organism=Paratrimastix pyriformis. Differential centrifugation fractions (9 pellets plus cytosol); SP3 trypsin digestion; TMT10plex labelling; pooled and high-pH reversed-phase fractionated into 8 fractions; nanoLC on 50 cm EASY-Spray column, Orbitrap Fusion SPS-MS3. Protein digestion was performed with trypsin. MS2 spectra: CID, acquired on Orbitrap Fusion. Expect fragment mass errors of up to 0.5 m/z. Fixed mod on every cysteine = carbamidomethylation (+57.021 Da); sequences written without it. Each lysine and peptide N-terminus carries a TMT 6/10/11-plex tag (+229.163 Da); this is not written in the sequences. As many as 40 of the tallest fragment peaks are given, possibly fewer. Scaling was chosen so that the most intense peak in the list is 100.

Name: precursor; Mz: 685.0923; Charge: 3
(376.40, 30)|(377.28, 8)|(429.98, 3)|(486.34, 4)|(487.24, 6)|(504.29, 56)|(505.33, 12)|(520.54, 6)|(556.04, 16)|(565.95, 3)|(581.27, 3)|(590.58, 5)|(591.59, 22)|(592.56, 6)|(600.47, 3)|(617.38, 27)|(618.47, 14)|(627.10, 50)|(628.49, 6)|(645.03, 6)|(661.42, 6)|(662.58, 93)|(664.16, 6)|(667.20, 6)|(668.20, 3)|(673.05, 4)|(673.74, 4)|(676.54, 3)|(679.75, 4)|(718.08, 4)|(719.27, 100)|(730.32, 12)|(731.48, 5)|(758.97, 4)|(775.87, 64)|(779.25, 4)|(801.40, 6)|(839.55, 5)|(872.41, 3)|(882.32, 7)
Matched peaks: 376.40 [y(1)+ +K]; 504.29 [y(2)+ +Q]; 617.38 [y(3)+ +L]; 730.32 [y(4)+ +L]; 801.40 [y(5)+ +A]; 872.41 [y(6)+ +A]; 556.04 [b(10)++]; 591.59 [b(11)++ +A]; 627.10 [b(12)++ +A]; 662.58 [b(13)++ +A]; 719.27 [b(14)++ +L]; 775.87 [b(15)++ +L]; 839.55 [b(16)++ +Q]; 377.28 [y(1)+ isotope]; 505.33 [y(2)+ isotope]; 618.47 [y(3)+ isotope]; 731.48 [y(4)+ isotope]
Matches:
1. GLLGMLGPAAAAALLQK [0.99]
Modified residues: only the fixed ones
Molecular formula: C88[13C]8H167N21[15N]2O23S
Theoretical neutral mass: 2052.2535 Da
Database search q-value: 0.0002
Protein: RNA helicase (PAPYR_7523, A0ABQ8UGY0)
Residues: 641-657
Measured neutral mass: 2052.255 Da
Residues the ladder does not order: G1-A10